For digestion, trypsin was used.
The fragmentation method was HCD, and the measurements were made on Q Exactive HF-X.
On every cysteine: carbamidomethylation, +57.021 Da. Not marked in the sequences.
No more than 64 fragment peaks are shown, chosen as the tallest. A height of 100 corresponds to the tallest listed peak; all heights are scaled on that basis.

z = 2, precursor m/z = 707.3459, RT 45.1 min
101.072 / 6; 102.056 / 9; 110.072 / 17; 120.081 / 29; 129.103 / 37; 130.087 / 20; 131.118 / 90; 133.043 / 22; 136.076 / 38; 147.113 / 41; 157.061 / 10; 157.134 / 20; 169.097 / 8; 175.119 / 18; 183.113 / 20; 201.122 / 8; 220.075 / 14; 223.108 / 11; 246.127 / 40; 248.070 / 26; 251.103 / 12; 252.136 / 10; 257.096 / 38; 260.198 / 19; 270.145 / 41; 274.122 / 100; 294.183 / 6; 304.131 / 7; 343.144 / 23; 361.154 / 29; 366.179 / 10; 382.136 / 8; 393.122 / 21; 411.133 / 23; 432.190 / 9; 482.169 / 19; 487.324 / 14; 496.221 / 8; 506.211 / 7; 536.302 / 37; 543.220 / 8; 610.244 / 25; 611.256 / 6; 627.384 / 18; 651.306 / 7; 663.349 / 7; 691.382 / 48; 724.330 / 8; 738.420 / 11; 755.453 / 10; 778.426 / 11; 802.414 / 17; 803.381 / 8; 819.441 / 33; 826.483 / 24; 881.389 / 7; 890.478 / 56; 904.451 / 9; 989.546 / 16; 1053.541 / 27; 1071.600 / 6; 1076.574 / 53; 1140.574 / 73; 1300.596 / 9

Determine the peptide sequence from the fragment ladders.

For precursor m/z 707.3459 and charge 2+: neutral mass 1412.677 Da.

The y series goes from the C-terminus, and its starting value is water plus a proton (19.018):
y1 147.113: +128.095 = K
y2 260.198: +113.085 = L/I
y4 487.324: +227.126 = a gap that fits A + R, or L/I + N, or Q + V (order open)
y6 691.382: +204.058 = a gap that fits G + M(+15.99) (order open)
y7 819.441: +128.059 = Q
y8 890.478: +71.037 = A
y9 1053.541: +163.063 = Y
y10 1140.574: +87.033 = S
y11 1300.596: +160.022 = C(+57.02)
How far from the last y ion to MH+? 113.09 = L/I

From the N-terminus, the b series, with one proton (1.007) as its origin:
b2 274.122: +273.115 = a gap that fits C(+57.02) + L/I, or S + W (order open)
b3 361.154: +87.032 = S

Partial sequence: LCSYAQ[gap 204.058][gap 227.126]LK. Each L may be isoleucine.

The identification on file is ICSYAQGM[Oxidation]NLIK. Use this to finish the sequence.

The gap of 204.058 is GM[Oxidation], calculated 204.057.
The gap of 227.126 is NL, calculated 227.127.
Whole peptide: calculated 1412.679 Da, measured 1412.677.

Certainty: confident
Identified fragments: 101.072 = immonium Q; 129.103 = y1-18; 130.087 = y1-17; 133.043 = immonium C(cam); 136.076 = immonium Y; 147.113 = y1; 220.075 = internal CS-28; 223.108 = internal SY-28; 246.127 = a2; 248.070 = internal CS; 251.103 = internal SY; 260.198 = y2; 274.122 = b2; 343.144 = b3-18; 361.154 = b3; 393.122 = internal CSY-18; 411.133 = internal CSY; 432.190 = internal GM[Oxidation]NL; 482.169 = internal CSYA; 487.324 = y4; 506.211 = b4-18; 627.384 = y6-64; 691.382 = y6; 802.414 = y7-17; 819.441 = y7; 826.483 = y8-64; 890.478 = y8; 989.546 = y9-64; 1053.541 = y9; 1076.574 = y10-64; 1140.574 = y10; 1300.596 = y11